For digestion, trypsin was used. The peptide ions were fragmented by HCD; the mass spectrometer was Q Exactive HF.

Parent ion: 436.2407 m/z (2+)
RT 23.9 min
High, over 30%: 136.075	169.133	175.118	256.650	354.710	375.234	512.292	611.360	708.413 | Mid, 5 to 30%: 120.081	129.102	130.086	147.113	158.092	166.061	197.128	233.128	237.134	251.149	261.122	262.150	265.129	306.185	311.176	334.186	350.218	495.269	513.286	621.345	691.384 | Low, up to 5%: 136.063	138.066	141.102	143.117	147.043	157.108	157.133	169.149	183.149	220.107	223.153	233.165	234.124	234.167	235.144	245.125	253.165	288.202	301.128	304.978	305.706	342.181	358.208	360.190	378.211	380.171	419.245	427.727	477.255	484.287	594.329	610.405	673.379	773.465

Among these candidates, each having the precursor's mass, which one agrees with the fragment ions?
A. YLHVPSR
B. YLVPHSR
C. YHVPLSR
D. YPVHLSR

Candidate D.

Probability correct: 99%
Assignments:
* 512.292 = y4
* 136.075 = immonium Y
* 256.650 = y4^2+
* 611.360 = y5
* 169.133 = int(PV-CO)
* 175.118 = y1
* 375.234 = y3
* 708.413 = y6
* 354.710 = y6^2+
* 233.128 = a2
* 262.150 = y2
* 261.122 = b2
* 251.149 = int(HL)
* 306.185 = y5^2+
* 237.134 = int(VH)
* 197.128 = int(PV)
* 158.092 = y1-NH3
* 495.269 = y4-NH3
* 334.186 = int(PVH)
* 350.218 = int(VHL)
* 691.384 = y6-NH3
* 245.125 = y2-NH3
* 427.727 = precursor-NH3^2+
* 157.108 = y1-H2O
* 223.153 = int(HL-CO)
* 594.329 = y5-NH3
* 358.208 = y3-NH3
* 360.190 = b3
* 342.181 = b3-H2O